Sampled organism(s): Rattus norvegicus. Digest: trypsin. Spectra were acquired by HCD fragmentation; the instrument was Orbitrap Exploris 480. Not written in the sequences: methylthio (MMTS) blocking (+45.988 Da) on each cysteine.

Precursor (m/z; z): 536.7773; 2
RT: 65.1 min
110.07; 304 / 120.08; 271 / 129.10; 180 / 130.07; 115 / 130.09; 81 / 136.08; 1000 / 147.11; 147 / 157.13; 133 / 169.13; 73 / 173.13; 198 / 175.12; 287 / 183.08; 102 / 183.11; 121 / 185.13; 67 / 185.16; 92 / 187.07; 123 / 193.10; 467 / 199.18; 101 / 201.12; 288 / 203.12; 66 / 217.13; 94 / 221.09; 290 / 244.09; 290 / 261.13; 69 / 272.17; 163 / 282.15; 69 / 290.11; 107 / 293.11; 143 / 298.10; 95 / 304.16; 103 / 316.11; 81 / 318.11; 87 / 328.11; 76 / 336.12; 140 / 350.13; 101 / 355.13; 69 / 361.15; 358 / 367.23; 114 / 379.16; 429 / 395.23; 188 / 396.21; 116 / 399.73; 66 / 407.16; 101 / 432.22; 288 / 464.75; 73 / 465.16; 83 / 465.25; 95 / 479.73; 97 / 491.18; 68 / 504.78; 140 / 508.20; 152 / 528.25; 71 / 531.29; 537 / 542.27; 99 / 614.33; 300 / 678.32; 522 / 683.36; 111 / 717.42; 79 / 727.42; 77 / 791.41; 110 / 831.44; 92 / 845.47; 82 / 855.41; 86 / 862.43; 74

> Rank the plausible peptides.
(pyro)-QVALM(ox)VQER [confident, 99%]

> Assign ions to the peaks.
m/z 175.12: y1
m/z 304.16: y2
m/z 432.22: y3
m/z 531.29: y4
m/z 678.32: y5
m/z 791.41: y6
m/z 396.21: y6^2
m/z 282.15: b3
m/z 395.23: b4
m/z 542.27: b5
m/z 614.33: y5-CH4SO
m/z 193.10: b2-H2O
m/z 183.11: a2
m/z 367.23: a4
m/z 504.78: prec-CH4SO^2

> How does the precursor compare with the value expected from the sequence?
Theoretical m/z 536.7764; mass error +1.6 ppm.

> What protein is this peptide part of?
Alpha-aminoadipic semialdehyde dehydrogenase (Aldh7a1, Q64057), residues 281 to 289.